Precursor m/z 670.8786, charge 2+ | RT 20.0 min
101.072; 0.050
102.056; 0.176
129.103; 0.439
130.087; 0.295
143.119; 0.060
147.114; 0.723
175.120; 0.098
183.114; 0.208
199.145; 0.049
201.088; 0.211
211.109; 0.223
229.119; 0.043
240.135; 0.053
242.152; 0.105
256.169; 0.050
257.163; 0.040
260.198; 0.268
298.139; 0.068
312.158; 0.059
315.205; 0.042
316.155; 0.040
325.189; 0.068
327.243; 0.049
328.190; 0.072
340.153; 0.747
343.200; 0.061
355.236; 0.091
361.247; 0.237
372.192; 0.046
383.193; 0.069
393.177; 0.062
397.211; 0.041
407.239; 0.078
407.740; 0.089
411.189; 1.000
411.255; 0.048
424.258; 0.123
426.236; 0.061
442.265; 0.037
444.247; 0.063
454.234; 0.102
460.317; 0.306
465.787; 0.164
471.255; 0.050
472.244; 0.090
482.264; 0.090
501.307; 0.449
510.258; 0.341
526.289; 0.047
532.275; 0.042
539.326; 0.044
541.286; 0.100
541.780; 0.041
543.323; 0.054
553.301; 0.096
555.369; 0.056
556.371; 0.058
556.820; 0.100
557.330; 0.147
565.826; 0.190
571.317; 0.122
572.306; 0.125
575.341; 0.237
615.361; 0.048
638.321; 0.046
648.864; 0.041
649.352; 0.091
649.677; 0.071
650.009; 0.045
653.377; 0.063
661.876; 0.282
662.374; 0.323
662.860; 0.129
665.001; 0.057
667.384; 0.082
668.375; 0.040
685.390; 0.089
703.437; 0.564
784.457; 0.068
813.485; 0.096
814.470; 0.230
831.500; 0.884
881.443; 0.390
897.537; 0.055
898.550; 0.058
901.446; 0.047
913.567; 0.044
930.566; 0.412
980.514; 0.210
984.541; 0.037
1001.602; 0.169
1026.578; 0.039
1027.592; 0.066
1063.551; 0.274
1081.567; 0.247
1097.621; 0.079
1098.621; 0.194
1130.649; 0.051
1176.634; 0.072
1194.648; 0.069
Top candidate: [Gln->pyro-Glu]-QVEAVQKDVTIK
Confidence: confident
Competing matches: none
PTMs: cyclisation to pyroglutamate on the N-terminus
Chemical formula: C59H101N15O20
Monoisotopic mass: 1339.7347 Da
Protein: Glutaredoxin-related protein (DEACI_1336, A0A8S0W7Q1)
Neutral mass: 1339.743 Da
Peak annotations: 147.114 [y1], 260.198 [y2], 361.247 [y3], 460.317 [y4], 575.341 [y5], 703.437 [y6], 831.500 [y7], 930.566 [y8], 465.787 [y8 2+], 1001.602 [y9], 501.307 [y9 2+], 1130.649 [y10], 565.826 [y10 2+], 615.361 [y11 2+], 211.109 [b2], 340.153 [b3], 411.189 [b4], 510.258 [b5], 638.321 [b6], 881.443 [b8], 980.514 [b9], 1081.567 [b10], 541.286 [b10 2+], 1194.648 [b11], 129.103 [y1-H2O], 130.087 [y1-NH3], 557.330 [y5-H2O], 813.485 [y7-H2O], 814.470 [y7-NH3], 407.740 [y7-NH3 2+], 556.820 [y10-H2O 2+], 393.177 [b4-H2O], 1063.551 [b10-H2O], 532.275 [b10-H2O 2+], 1176.634 [b11-H2O], 183.114 [a2], 312.158 [a3], 383.193 [a4], 482.264 [a5], 661.876 [precursor-H2O 2+], 662.374 [precursor-NH3 2+], 201.088 [internal EA], 229.119 [internal VE], 257.163 [internal QK], 298.139 [internal DVT-H2O], 316.155 [internal DVT], 343.200 [internal KDV], 372.192 [internal QKD], 444.247 [internal KDVT], 101.072 [imm. Q], 102.056 [imm. E]

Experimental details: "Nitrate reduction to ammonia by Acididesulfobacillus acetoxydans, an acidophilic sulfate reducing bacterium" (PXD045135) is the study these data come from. Taxon: Acididesulfobacillus acetoxydans. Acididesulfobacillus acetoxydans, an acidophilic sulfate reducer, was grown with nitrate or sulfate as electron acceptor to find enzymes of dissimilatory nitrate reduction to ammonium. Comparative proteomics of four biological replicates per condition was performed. Sample conditions: strain: DSM 29876; material: cells; medium: anoxic basal medium with glycerol and yeast extract; time: mid-exponential phase; treatment: nitrate as electron acceptor (20 mM nitrate). The digesting enzyme was trypsin. Run on Orbitrap Exploris 480, fragmented with HCD.